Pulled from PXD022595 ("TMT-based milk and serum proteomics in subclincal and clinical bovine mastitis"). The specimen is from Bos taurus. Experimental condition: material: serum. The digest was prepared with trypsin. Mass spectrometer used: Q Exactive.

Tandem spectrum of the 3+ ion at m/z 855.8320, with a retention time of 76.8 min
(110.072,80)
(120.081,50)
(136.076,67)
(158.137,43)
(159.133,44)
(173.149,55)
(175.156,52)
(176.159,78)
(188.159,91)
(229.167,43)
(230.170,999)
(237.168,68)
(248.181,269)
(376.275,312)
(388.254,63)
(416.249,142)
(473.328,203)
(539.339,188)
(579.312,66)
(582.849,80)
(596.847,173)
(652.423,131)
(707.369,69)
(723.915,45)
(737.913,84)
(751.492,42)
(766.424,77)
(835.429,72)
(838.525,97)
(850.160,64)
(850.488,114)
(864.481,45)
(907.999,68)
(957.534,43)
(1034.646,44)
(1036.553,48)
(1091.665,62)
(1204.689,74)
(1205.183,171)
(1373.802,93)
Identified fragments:
- 230.170: intact tag
- 376.275: y(1)+
- 539.339: y(2)+
- 596.847: b(5)++
- 416.249: b(1)+
- 652.423: y(3)+
- 850.488: precursor-NH3+++ M+1
- 838.525: y(5)+
- 1373.802: y(11)+
- 737.913: b(8)++
- 766.424: b(9)++
- 835.429: b(4)+
- 707.369: b(3)+
- 907.999: b(12)++
- 136.076: immonium Y
- 579.312: b(2)+
- 850.160: precursor-NH3+++
- 388.254: a(1)+
- 1091.665: y(8)+
- 864.481: b(11)++
- 1034.646: y(7)+
- 957.534: b(13)++
- 751.492: y(4)+
Plausible peptides:
1) [TMT6plex]-WYQQK[TMT6plex]PGQGPVSVIYK[TMT6plex] (very high)
Calculated mass: 2564.4724 Da | Error: +0.7 ppm | Bond coverage: 12 of 15 | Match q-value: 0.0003 | Source protein: Ig-like domain-containing protein (A6QM09) | Observed mass: 2564.474 Da | Order not fixed by the main ion series: P6-Q8, P10-V11